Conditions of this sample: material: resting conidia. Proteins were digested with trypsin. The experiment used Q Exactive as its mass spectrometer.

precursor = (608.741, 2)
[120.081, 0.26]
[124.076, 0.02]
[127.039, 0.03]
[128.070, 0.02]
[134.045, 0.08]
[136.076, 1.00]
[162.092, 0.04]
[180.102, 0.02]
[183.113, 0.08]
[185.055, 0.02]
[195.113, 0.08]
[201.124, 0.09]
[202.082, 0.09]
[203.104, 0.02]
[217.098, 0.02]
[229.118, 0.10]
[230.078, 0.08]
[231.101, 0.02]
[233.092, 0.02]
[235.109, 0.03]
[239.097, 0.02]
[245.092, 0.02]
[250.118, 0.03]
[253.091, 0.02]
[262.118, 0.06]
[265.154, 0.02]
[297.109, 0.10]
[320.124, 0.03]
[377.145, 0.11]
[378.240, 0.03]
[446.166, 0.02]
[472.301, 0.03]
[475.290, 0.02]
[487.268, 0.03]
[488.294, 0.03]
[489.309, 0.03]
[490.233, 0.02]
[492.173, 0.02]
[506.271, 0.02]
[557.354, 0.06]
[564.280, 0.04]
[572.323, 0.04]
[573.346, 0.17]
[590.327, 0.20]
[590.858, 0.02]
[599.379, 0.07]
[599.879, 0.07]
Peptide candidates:
  LDFNDNSNYD	50%
Peaks accounted for: {"120.081": "Imm-F", "134.045": "y1", "136.076": "Imm-Y", "201.124": "a2", "202.082": "int(NS)", "229.118": "b2", "230.078": "int(ND)", "262.118": "int(FN)", "297.109": "y2", "377.145": "int(DFN)", "490.233": "b4", "492.173": "int(DFND)"}